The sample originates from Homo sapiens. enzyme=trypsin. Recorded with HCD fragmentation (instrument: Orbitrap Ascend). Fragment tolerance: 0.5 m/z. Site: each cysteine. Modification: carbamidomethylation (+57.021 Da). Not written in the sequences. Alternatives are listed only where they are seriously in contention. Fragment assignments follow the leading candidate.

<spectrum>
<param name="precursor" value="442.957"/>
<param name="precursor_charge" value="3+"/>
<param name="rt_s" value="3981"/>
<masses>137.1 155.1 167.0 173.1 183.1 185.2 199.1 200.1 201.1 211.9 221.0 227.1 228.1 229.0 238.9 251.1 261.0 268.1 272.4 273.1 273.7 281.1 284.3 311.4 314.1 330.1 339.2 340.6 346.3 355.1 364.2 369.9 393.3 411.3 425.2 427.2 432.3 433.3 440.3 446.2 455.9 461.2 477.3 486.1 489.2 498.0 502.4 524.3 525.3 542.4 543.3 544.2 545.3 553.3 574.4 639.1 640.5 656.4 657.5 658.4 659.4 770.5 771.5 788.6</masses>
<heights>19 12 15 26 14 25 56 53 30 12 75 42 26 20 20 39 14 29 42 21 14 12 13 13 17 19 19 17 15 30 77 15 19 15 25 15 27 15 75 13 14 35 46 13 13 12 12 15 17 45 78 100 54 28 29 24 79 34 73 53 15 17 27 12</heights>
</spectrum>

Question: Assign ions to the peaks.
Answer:
y6	640.5
b3	364.2
y4	440.3
a2	199.1
b4	477.3
b2	227.1
b5	574.4
y2	268.1
y5	553.3
y1-18	137.1
y3	339.2
y1	155.1

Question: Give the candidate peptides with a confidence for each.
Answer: LLHLPLSLTALK(+8) [0.99]